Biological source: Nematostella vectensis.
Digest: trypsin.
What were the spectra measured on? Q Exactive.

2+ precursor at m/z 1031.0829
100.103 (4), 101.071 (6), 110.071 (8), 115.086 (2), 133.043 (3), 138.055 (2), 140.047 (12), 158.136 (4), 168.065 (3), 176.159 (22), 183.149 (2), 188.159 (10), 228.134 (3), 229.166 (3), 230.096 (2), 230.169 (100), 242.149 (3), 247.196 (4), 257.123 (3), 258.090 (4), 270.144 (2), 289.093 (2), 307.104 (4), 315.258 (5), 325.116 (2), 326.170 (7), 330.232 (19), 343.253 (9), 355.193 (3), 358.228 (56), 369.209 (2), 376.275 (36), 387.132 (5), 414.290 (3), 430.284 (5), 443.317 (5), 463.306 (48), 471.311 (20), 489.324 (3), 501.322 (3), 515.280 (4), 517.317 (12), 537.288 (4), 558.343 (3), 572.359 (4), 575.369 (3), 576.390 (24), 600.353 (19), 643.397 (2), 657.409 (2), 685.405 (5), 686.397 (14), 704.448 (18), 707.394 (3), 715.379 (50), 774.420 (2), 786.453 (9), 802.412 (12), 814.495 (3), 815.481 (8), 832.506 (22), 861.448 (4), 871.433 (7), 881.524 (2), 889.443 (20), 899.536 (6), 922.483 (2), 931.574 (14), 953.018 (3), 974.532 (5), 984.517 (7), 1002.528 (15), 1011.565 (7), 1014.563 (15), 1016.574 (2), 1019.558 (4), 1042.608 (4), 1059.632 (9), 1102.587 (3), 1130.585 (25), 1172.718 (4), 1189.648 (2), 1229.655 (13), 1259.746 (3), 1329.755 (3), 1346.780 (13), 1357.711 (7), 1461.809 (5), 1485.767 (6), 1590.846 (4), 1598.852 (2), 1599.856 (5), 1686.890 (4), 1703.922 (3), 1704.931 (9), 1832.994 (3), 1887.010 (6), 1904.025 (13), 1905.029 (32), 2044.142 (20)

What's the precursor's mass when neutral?
It comes to 2060.151 Da, via (m/z − 1.00728) × 2.

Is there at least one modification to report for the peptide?
Affirmative: a TMT 6/10/11-plex tag on the N-terminus and a TMT 6/10/11-plex tag on K14.

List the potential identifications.
(+229.16)-QLEDSSLQVQQLSK(+229.16) (firm, 99%)

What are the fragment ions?
imm(Q) at 101.071, int QV at 228.134, cleaved tag at 230.169, int LQ at 242.149, int QQ at 257.123, a1 at 330.232, b1 at 358.228, y1 at 376.275, a2 at 443.317, y2 at 463.306, b2 at 471.311, a3 at 572.359, y3 at 576.390, b3 at 600.353, y4 at 704.448, b4 at 715.379, a5 at 774.420, b5 at 802.412, y5-H2O at 814.495, y5-NH3 at 815.481, y5 at 832.506, a6 at 861.448, b6-H2O at 871.433, b6 at 889.443, y6 at 931.574, a7 at 974.532, b7-H2O at 984.517, b7 at 1002.528, y7-NH3 at 1042.608, y7 at 1059.632, a8 at 1102.587, b8 at 1130.585, y8 at 1172.718, b9 at 1229.655, y9 at 1259.746, y10-NH3 at 1329.755, y10 at 1346.780, b10 at 1357.711, y11 at 1461.809, b11 at 1485.767, y12 at 1590.846, b12 at 1598.852, y13 at 1703.922

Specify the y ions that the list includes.
y1, y2, y3, y4, y5, y6, y7, y8, y9, y10, y11, y12 and y13.

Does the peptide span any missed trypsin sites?
Missed sites: 0.